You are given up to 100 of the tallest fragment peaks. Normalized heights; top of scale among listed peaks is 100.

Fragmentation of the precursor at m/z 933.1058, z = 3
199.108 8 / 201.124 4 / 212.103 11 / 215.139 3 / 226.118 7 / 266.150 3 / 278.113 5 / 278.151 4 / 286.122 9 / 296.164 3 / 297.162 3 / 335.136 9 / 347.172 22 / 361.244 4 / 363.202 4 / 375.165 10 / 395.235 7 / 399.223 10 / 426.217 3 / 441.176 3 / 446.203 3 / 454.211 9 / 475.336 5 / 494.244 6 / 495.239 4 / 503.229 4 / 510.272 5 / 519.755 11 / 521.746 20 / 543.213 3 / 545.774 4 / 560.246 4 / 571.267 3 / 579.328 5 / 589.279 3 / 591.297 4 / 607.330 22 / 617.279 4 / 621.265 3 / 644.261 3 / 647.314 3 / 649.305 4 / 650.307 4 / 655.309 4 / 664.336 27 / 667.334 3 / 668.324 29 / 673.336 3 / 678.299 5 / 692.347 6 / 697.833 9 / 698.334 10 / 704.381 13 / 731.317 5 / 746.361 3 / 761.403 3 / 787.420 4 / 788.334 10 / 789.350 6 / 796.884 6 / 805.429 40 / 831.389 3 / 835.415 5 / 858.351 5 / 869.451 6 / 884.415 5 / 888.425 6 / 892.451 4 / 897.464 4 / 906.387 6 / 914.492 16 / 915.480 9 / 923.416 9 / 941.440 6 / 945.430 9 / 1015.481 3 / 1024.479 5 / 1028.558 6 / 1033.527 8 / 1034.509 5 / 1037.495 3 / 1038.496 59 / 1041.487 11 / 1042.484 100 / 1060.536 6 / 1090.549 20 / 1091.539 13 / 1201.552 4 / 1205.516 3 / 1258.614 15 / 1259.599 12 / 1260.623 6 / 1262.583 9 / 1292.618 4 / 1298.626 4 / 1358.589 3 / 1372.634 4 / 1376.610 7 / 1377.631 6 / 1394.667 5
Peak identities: y3 +VDR[+10.0083] = 399.223, y5 +GD = 571.267, y6 +P = 668.324, y7 +Y = 831.389, y9 +GG = 945.430, y10 +P = 1042.484, y10²⁺ = 521.746, y12 +GY = 1262.583, y13 +N = 1376.610, b2 +TP = 199.108, b3 +P = 296.164, b7 = 692.347, b8 +I = 805.429, b10 +PM = 1033.527, b11 +G = 1090.549, y6-H2O = 650.307, y10-H2O = 1024.479, y13-H2O = 1358.589, b3-H2O = 278.151, b8-H2O = 787.420, PGG internal = 212.103, GPA internal = 226.118, PPA internal = 266.150, GGY internal = 278.113, PMG internal = 286.122, YNG internal = 335.136, PPPA internal = 363.202, GYPG internal = 375.165, PAYN internal = 446.203, PMGPA internal = 454.211, PPPAM internal = 494.244, PAYNG internal = 503.229, PPAMI internal = 510.272, PPPPAM internal = 591.297, PPPAMI internal = 607.330, PMGPAY internal = 617.279
Suggested sequence: TPPPPAMIPMGPAYNGYPGGYPGDVDR[+10.0083], very high
Intensity explained: 48% | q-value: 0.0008 | Protein match: Lipolysis-stimulated lipoprotein receptor (LSR, Q86X29) | Position in protein: 336-362 | Order not fixed by the main ion series: T1-P2, P4-M7, P9-M10, P12-Y14, G16-Y17, G23-D24, V25-R27

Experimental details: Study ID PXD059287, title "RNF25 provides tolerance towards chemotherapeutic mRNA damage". The sample analysed here came from Homo sapiens. The study asks how cells tolerate RNA damage caused by the chemotherapeutic nucleoside analogue azacytidine, and identifies RNF25 as a resistance factor and GCN1/GCN2 as mediators of the integrated stress response. Triple-SILAC-labelled HAP1 cells of different genotypes (control AAVS, RNF25, GCN1 or GCN2 knockout) were treated with cytidine or azacytidine for 4 hours. Labels were pooled, and ubiquitylome (diGly) and phosphoproteome enrichments were analysed. Conditions of this sample: strain: HAP1; material: cells; dose: 5 µM; time: 4 hours; extract: diGly (ubiquitin remnant) peptide enrichment. Enzymatic digestion was performed using trypsin. Peptides were fragmented with HCD and the spectra were recorded on Q Exactive Plus.